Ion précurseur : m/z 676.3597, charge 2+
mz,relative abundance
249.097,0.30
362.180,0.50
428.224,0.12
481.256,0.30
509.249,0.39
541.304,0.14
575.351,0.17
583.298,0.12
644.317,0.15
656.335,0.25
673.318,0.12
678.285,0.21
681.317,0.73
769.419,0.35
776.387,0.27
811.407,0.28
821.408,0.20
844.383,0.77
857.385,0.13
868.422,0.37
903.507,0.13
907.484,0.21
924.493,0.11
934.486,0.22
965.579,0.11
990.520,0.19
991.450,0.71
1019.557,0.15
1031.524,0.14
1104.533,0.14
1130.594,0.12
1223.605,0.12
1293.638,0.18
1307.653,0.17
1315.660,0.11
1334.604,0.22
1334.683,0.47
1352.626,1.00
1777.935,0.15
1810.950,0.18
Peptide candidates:
  GFQLHIDIHGSK	90%
Mass error: +0.3 ppm; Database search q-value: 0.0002; Protein's organism: Mus musculus
Ion assignments: 428.224 = y4 | 541.304 = y5 | 656.335 = y6 | 769.419 = y7 | 1019.557 = y9 | 583.298 = b5 | 811.407 = b7 | 924.493 = b8 | 1130.594 = y10-17

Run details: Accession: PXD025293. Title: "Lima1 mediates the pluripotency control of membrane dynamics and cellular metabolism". The sample is from Mus musculus. The sample: treatment: proximity-dependent biotinylation of Lima1 interactors; extract: anti-biotin antibody enrichment of biotinylated peptides. Digested with trypsin. These spectra were measured on timsTOF Pro. Charge deconvolution was applied to those fragments whose charge was readable.